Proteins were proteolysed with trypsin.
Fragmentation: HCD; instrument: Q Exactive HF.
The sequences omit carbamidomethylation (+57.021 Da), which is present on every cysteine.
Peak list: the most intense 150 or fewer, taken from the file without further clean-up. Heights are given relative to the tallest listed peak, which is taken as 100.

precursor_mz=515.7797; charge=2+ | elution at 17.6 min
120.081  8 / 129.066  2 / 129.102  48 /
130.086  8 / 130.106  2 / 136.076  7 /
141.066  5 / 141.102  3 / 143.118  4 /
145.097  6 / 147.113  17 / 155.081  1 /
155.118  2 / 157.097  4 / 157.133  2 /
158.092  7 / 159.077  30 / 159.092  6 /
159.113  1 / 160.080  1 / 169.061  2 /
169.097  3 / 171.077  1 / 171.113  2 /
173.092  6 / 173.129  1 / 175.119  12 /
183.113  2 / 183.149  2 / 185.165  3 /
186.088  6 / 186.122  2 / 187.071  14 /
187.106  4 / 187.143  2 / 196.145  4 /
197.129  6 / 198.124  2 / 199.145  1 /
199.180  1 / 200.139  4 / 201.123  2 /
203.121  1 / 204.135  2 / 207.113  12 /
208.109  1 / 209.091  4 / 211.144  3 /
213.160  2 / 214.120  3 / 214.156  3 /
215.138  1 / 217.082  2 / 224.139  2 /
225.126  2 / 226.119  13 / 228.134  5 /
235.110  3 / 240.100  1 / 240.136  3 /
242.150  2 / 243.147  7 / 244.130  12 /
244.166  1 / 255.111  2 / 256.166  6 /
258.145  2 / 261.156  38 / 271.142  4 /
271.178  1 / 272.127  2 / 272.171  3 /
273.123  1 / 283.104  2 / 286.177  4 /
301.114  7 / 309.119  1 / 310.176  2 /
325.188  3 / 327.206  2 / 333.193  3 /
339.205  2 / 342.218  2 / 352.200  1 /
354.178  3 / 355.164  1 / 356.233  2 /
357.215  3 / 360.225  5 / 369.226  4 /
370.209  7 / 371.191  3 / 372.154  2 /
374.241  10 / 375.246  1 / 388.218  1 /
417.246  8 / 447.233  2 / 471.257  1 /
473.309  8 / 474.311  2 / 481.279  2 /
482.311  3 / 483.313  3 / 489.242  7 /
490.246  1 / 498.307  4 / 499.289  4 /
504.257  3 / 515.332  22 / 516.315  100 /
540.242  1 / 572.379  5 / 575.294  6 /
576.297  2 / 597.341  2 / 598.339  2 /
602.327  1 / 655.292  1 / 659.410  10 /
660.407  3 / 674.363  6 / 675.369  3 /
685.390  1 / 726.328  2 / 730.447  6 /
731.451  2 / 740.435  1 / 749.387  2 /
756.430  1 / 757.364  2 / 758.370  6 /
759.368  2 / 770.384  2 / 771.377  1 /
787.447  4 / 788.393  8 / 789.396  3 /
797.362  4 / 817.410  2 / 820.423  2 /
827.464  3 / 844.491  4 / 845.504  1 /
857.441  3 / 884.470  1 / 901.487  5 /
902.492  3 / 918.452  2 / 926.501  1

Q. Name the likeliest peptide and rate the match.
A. DANASVVLNK 0.99

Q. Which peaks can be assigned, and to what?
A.
ion	m/z
y1-H2O+	129.102
y1-NH3+	130.086
y1-H2O+ iso1	130.106
y1+	147.113
a2+	159.077
a2+ iso1	160.080
b2-H2O+	169.061
b2+	187.071
int ASV-H2O	240.136
y2-H2O+	243.147
y2-NH3+	244.130
int ASV	258.145
y2+	261.156
a3+	273.123
b3-H2O+	283.104
int SVV	286.177
b3+	301.114
int VLN	327.206
y3-H2O+	356.233
y3-NH3+	357.215
b4+	372.154
y3+	374.241
y3+ iso1	375.246
y4+	473.309
y4+ iso1	474.311
b6-H2O+	540.242
y5+	572.379
y6+	659.410
y7+	730.447
y7+ iso1	731.451
y8-NH3+	827.464
y8+	844.491
Further peaks fit a co-eluting peptide: TAVCDIPPR, 2+, precursor 514.76. Ions: b2+ 173.092, y1+ 175.119, y2+ 272.171, y3+ 369.226, y4+ 482.311, y5+ 597.341, y6+ 757.364